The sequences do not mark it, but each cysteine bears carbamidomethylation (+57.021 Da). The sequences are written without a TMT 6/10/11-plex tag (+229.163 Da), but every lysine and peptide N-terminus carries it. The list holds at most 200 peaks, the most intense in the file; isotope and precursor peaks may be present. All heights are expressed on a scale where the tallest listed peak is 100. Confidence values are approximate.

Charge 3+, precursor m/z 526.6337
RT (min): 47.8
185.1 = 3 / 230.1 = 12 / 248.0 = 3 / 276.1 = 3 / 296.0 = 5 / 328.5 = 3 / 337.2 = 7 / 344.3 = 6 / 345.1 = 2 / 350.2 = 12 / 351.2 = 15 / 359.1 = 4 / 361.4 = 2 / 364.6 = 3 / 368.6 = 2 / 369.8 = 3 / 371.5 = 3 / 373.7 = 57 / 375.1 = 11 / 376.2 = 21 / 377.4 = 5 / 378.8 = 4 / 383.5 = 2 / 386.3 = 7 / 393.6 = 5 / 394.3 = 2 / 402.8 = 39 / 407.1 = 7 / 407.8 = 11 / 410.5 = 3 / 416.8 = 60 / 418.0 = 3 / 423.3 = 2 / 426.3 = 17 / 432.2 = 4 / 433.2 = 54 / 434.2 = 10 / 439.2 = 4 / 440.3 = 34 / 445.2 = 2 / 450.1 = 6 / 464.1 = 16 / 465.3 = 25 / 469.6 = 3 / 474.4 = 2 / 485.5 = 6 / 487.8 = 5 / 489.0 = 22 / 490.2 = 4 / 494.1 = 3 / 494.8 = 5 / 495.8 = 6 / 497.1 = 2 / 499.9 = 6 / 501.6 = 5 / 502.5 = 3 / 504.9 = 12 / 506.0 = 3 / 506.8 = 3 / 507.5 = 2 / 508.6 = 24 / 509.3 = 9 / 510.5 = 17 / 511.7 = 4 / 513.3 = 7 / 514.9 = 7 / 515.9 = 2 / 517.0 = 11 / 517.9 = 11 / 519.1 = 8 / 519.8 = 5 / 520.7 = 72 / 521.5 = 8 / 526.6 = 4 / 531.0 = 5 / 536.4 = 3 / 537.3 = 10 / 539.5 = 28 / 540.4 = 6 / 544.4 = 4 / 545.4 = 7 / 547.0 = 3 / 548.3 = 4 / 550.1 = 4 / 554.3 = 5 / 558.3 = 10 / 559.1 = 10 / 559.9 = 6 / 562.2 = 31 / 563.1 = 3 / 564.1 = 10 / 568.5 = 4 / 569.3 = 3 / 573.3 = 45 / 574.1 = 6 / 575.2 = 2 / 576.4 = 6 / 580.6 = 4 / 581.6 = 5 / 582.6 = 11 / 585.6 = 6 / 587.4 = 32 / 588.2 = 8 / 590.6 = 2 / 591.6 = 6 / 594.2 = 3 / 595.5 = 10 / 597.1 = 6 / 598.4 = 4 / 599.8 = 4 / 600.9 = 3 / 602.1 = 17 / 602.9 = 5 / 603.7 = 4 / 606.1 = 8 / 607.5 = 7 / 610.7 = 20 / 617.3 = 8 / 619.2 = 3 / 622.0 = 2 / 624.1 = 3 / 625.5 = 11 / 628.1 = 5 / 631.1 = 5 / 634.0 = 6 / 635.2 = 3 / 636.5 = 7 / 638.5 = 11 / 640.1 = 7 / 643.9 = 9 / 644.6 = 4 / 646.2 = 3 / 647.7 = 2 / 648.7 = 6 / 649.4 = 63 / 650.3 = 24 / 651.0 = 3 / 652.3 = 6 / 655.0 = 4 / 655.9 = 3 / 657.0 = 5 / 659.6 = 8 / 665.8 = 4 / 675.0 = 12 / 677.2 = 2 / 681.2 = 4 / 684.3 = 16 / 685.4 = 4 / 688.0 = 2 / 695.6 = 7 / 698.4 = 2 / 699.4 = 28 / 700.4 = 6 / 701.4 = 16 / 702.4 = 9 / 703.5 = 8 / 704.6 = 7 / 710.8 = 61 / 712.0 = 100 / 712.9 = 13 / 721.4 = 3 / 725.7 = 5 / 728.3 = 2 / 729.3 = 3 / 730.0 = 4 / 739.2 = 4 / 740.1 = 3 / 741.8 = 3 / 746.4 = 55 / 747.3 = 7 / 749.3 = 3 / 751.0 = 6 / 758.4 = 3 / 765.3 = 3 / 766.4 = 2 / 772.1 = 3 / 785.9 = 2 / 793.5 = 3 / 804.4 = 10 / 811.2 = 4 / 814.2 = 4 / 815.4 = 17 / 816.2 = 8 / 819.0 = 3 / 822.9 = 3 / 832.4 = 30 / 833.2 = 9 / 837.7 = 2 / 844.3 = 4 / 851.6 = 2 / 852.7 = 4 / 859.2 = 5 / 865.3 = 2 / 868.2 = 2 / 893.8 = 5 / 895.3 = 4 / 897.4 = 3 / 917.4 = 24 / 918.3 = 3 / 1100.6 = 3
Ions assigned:
520.7 → prec-H2O+++
649.4 → y4+
416.8 → b5++
373.7 → y5++
746.4 → y5+
433.2 → y2+
573.3 → b8++
562.2 → y3+
832.4 → b5+
465.3 → b6++ or b2-H2O+
508.6 → b7++
650.3 → y4+ iso1
376.2 → y1+
701.4 → b4+
684.3 → b4-NH3+
351.2 → b4++
407.8 → b5-H2O++
537.3 → b3-NH3+
434.2 → y2+ iso1
702.4 → b4+ iso1
833.2 → b5+ iso1
747.3 → y5+ iso1
386.3 → b1+
377.4 → y1+ iso1
554.3 → b3+
685.4 → b4-NH3+ iso1
563.1 → y3+ iso1
Putative peptide: RPAFMPSEGK
ID confidence: secure
PTMs: only the fixed ones; Molecular formula: C65[13C]8H118N16[15N]2O18S; Explained intensity: 35%; Measured neutral mass: 1576.879 Da

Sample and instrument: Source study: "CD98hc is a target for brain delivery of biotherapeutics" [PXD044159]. The sample material stems from Homo sapiens. Peptides were generated by digestion with trypsin. Acquisition: CID on Orbitrap Fusion. Fragment tolerance: 0.5 m/z.